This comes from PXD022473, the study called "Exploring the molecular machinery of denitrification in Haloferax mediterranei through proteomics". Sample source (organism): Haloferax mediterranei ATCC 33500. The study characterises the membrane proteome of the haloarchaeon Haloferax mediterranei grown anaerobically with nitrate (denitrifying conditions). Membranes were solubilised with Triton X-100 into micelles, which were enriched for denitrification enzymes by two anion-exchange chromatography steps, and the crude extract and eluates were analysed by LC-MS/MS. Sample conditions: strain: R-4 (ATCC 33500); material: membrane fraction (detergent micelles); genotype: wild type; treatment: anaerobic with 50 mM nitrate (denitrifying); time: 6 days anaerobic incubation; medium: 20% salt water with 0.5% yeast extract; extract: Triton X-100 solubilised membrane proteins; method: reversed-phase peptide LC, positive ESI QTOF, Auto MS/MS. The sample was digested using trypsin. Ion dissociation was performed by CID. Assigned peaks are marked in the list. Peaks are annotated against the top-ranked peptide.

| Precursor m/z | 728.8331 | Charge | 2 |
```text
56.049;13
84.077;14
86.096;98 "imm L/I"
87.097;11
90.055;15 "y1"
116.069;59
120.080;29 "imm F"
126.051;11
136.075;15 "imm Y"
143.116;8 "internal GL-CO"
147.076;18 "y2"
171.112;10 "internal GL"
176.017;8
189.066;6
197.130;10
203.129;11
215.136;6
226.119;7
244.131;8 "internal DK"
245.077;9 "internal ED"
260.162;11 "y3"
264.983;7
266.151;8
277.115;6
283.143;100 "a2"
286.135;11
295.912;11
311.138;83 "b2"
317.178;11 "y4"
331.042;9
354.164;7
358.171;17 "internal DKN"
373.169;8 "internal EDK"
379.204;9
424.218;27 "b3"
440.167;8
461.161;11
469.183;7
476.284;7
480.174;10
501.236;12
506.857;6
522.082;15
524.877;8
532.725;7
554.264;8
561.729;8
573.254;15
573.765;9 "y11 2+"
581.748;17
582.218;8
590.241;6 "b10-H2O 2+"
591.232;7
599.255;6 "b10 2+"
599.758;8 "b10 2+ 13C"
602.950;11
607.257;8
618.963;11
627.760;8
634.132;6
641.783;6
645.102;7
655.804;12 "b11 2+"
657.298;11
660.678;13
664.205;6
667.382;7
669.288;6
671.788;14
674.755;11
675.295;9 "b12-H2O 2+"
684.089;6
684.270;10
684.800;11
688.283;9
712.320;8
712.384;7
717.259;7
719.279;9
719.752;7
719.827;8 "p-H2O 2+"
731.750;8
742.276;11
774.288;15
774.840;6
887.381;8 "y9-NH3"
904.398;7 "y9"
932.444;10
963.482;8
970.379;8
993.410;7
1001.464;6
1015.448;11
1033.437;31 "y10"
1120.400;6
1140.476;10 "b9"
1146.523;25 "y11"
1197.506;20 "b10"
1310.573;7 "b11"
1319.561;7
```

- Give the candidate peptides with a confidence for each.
  FYIEDKNDDGLGA
Certainty: high